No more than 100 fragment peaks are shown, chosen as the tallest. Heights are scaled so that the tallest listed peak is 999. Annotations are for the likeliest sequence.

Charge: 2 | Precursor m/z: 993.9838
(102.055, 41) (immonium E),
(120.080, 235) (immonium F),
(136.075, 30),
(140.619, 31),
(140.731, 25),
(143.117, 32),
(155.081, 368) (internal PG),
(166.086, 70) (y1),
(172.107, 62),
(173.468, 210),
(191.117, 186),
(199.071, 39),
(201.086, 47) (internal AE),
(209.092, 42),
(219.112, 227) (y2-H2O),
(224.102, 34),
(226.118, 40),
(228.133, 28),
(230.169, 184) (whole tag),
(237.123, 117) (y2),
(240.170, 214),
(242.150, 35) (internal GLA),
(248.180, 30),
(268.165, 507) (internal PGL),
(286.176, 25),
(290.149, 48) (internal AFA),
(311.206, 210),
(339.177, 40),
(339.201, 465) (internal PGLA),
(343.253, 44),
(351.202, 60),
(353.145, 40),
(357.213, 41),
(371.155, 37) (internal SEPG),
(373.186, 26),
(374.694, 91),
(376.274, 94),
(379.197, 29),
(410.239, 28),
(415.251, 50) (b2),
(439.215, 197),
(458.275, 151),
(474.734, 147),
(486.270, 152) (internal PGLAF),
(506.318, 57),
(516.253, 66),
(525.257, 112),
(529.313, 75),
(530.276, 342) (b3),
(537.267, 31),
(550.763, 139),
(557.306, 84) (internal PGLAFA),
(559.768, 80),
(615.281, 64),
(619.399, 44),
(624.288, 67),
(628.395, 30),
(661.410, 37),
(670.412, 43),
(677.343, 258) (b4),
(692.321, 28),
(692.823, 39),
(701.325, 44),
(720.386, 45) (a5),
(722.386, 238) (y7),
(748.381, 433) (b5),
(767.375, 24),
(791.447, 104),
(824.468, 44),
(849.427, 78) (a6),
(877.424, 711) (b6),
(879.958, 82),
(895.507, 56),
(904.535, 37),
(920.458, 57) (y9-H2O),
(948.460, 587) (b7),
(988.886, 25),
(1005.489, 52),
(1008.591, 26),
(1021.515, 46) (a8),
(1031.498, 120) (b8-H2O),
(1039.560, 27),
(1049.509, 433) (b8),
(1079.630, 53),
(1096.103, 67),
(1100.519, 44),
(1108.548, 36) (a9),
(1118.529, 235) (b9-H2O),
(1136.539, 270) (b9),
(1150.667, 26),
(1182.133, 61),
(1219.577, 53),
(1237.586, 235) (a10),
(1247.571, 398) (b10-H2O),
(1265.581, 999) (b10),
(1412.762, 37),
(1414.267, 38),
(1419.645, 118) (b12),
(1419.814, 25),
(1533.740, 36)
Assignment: [TMT6plex]-GQDFAEATSEPGLAFAF
Match confidence: very high, 99%
Alternative assignments: none
Calculated mass: 1985.9574 Da; Intensity explained: 67%; Bonds covered: 12 of 16; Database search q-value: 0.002; Organism: Chaetomium thermophilum; Measured neutral mass: 1985.953 Da; Residues whose order the peaks leave open: G1-Q2, P11-G12, L13-F15

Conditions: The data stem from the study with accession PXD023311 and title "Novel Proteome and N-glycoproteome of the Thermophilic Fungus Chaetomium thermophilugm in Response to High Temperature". Sample origin: Thermochaetoides thermophila. Experimental condition: strain: CGMCC 3.17990; material: mycelium; medium: CCM medium; time: 3 days growth; temperature: 30, 50 and 55 °C mixed in one TMT set; fraction: 9. Protein digestion was performed with trypsin. Instrument used: Q Exactive Plus. Fragmentation used: HCD.